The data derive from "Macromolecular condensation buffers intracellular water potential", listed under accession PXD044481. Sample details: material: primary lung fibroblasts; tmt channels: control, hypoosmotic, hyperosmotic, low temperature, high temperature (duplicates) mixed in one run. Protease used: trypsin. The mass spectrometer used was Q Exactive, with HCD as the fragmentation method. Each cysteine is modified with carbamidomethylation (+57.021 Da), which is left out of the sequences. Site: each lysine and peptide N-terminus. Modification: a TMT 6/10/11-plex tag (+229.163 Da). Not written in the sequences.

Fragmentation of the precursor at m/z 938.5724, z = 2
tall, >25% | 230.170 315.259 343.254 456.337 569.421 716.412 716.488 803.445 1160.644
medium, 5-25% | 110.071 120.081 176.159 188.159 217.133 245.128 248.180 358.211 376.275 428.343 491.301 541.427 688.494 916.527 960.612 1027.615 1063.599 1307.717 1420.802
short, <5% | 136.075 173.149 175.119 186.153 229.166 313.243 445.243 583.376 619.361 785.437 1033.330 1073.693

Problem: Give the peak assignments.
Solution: 120.081 Imm-F, 217.133 int FP-CO, 230.170 intact tag, 245.128 int FP, 315.259 a1, 343.254 b1, 358.211 int LFP, 428.343 a2, 445.243 int PFLS, 456.337 b2, 491.301 y2, 541.427 a3, 569.421 b3, 583.376 int PQK, 619.361 y3, 688.494 a4, 716.412 y4, 716.488 b4, 785.437 y5-H2O, 803.445 y5, 916.527 y6, 960.612 b6, 1063.599 y7, 1073.693 b7, 1160.644 y8, 1307.717 y9, 1420.802 y10

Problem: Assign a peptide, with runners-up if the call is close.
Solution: {"LLLFPFLSPQKD": "secure"}